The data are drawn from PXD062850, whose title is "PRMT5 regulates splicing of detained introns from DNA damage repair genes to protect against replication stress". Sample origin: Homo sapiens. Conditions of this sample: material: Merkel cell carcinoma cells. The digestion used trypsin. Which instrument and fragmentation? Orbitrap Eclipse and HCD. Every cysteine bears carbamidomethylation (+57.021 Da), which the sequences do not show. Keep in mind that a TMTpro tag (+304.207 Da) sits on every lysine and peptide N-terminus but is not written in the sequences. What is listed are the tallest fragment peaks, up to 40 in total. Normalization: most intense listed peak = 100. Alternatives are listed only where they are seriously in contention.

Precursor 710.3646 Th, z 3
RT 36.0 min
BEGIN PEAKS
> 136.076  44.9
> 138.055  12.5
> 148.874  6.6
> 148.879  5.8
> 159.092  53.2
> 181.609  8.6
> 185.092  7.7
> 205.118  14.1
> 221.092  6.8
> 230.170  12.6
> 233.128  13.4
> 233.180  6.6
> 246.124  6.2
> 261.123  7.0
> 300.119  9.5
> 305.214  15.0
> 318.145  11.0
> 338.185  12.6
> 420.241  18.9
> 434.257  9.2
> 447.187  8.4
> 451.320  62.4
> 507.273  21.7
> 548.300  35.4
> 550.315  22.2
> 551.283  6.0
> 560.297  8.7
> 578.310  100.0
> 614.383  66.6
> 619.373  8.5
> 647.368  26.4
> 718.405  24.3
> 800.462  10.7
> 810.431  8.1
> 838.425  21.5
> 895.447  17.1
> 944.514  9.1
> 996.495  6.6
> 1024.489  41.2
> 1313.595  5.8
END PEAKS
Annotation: 205.118 = y2+; 305.214 = whole tag; 434.257 = b1+; 548.300 = b2+; 619.373 = a3+; 647.368 = b3+; 718.405 = b4+
Plausible peptides:
1. ENVATTDTLESTTVGTSV (confidence 0.90)
Mods: only the fixed ones
Elemental formula: C82[13C]7H150N20[15N]2O37
Calculated mass: 2128.0708 Da
Cleavages seen: 5 of 17
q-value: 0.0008
Order not shown by the fragments: T5-T16, S17-V18
Probable co-eluting peptide: DSAPYGEYGSWYK/3 at m/z 711.03, with 451.320 = y1+; 507.273 = b2+; 578.310 = b3+; 614.383 = y2+; 800.462 = y3+; 838.425 = b5+; 895.447 = b6+; 944.514 = y5+; 1024.489 = b7+